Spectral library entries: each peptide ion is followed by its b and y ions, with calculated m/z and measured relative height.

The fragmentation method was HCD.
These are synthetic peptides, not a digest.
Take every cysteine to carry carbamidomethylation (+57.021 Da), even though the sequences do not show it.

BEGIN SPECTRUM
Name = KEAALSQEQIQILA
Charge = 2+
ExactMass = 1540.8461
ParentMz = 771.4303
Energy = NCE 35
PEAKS
1339.722=7% b12; 1226.638=45% b11
1098.579=51% b10; 985.495=100% b9
857.436=35% b8; 728.394=36% b7
670.364=12% b12^2; 613.822=16% b11^2
600.335=22% b6; 549.793=33% b10^2
513.303=87% b5; 493.251=50% b9^2
444.282=4% y4; 429.222=28% b8^2
400.219=31% b4; 364.701=2% b7^2
329.182=22% b3; 316.223=8% y3
258.145=12% b2; 203.139=67% y2
END SPECTRUM

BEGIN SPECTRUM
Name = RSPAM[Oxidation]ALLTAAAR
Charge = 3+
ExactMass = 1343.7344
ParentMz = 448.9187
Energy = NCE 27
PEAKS
856.471=7% b8; 786.483=8% y8
743.387=37% b7; 715.446=8% y7
630.303=90% b6; 602.362=100% y6
559.266=30% b5; 551.308=8% y11^2
502.781=3% y10^2; 489.278=94% y5
479.263=7% b9^2; 428.739=4% b8^2
412.230=22% b4; 388.230=29% y4
372.197=13% b7^2; 317.193=13% y3
315.655=40% b6^2; 280.136=54% b5^2
246.156=6% y2; 245.143=4% y5^2
175.119=16% y1
END SPECTRUM

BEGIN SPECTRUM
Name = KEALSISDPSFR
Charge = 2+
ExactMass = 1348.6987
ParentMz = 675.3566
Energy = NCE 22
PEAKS
1221.611=8% y11; 1092.568=9% y10
1021.531=4% y9; 908.447=14% y8
844.441=56% b8; 821.415=6% y7
729.414=2% b7; 708.331=14% y6
642.382=9% b6; 621.299=4% y5
611.309=2% y11^2; 529.298=4% b5
506.272=100% y4; 442.266=11% b4
329.182=4% b3; 258.145=5% b2
175.119=3% y1
END SPECTRUM

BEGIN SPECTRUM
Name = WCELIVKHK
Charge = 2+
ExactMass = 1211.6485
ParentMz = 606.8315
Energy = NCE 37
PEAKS
1026.576=40% y8; 866.546=43% y7
737.503=26% y6; 624.419=26% y5
511.335=37% y4; 476.160=27% b3
412.267=37% y3; 347.117=32% b2
284.172=100% y2; 147.113=44% y1
END SPECTRUM

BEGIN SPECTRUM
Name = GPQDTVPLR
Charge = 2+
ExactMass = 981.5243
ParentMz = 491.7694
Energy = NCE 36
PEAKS
828.457=67% y7; 700.399=100% y6
585.372=89% y5; 484.324=29% y4
463.259=8% y8^2; 398.167=9% b4
385.256=82% y3; 288.203=4% y2
283.140=8% b3; 175.119=34% y1
155.081=40% b2
END SPECTRUM

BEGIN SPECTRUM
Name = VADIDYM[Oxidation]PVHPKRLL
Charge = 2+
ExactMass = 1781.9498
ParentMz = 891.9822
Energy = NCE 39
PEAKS
1269.714=2% y10; 1106.650=2% y9
959.615=100% y8; 862.562=7% y7
763.494=34% y6; 677.314=3% b6
626.435=97% y5; 529.382=7% y4
514.251=12% b5; 480.311=8% y8^2
401.287=16% y3; 399.224=4% b4
286.140=65% b3; 171.113=24% b2
END SPECTRUM

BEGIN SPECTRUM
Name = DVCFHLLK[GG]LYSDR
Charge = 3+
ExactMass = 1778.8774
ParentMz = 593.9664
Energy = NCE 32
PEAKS
1258.690=9% y9; 1127.567=5% b8
1121.631=24% y8; 1008.547=32% y7
895.463=30% y6; 885.429=23% b7
783.398=100% y11^2; 772.345=19% b6
703.383=20% y10^2; 659.261=10% b5
653.325=69% y5; 629.849=32% y9^2
561.319=3% y8^2; 540.241=75% y4
448.235=5% y6^2; 377.178=31% y3
375.133=3% b3; 290.146=3% y2
215.103=21% b2; 175.119=21% y1
END SPECTRUM

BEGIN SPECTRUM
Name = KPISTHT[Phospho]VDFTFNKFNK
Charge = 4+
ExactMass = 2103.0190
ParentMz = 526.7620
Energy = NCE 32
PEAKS
1160.573=46% y9; 1045.547=32% y8
898.478=59% y7; 883.401=46% y14^2
797.430=83% y6; 664.378=20% b6
659.315=61% y16^3; 654.305=37% b11^2
650.362=98% y5; 630.325=37% y10^2
603.781=27% b10^2; 580.790=51% y9^2
536.319=44% y4; 530.247=90% b9^2
523.277=34% y8^2; 449.743=17% y7^2
408.224=100% y3; 399.219=44% y6^2
339.239=20% b3; 332.692=22% b6^2
325.685=22% y5^2; 261.156=49% y2
226.155=17% b2; 147.113=68% y1
131.081=10% y2^2
END SPECTRUM

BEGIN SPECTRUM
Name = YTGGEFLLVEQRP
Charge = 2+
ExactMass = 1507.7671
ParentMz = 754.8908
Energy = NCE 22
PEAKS
1393.711=3% b12; 1345.711=2% y12
1244.663=29% y11; 1237.610=4% b11
1187.642=5% y10; 1130.620=7% y9
1109.551=5% b10; 1001.578=32% y8
980.509=23% b9; 881.440=22% b8
854.509=35% y7; 768.356=27% b7
741.425=76% y6; 697.359=89% b12^2
673.359=11% y12^2; 655.272=18% b6
628.341=79% y5; 622.835=9% y11^2
565.814=3% y9^2; 529.273=100% y4
508.204=27% b5; 400.230=28% y3
379.161=8% b4; 322.140=2% b3
272.172=22% y2; 265.118=37% b2
116.071=6% y1
END SPECTRUM

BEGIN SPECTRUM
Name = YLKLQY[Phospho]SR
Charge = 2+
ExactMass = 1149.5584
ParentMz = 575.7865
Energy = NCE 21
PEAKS
889.422=2% b6; 874.418=24% y6
746.323=54% y5; 646.392=8% b5
633.239=25% y4; 518.334=18% b4
505.181=14% y3; 494.255=16% y7^2
437.713=100% y6^2; 405.250=12% b3
277.155=13% b2; 262.151=3% y2
175.119=3% y1
END SPECTRUM

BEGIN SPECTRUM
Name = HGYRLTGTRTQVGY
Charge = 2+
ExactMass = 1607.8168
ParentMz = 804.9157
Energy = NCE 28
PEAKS
1095.579=11% y10; 982.495=7% y9
881.448=6% y8; 736.386=8% y13^2
723.378=100% y6; 714.379=12% b13^2
707.875=6% y12^2; 685.868=7% b12^2
636.334=9% b11^2; 627.336=3% b5
626.344=3% y11^2; 572.305=11% b10^2
521.781=17% b9^2; 514.252=12% b4
358.151=3% b3; 338.171=3% y3
239.103=3% y2; 195.088=13% b2
182.081=4% y1
END SPECTRUM